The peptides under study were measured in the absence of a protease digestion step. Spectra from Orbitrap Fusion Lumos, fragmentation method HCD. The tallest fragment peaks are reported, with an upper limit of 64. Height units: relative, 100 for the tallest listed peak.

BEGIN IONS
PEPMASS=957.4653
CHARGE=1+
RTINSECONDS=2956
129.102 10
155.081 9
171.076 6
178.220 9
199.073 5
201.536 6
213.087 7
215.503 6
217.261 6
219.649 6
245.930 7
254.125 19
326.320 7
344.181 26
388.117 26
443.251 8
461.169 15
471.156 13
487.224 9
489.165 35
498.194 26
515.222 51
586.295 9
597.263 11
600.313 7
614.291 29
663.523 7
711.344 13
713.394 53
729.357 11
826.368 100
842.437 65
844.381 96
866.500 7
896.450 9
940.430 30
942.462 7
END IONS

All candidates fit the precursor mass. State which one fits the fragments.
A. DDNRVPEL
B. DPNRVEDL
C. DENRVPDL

C - DENRVPDL. b and y ions matched in the spectrum: 2 for A, 4 for B and 8 for C.

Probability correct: 0.99
Peak identities:
internal PD	213.09
y3	344.18
y4	443.25
a4	487.22
b4-NH3	498.19
b4	515.22
a5	586.30
b5-NH3	597.26
b5	614.29
b6	711.34
y6	713.39
b7	826.37
y7	842.44
p-NH3	940.43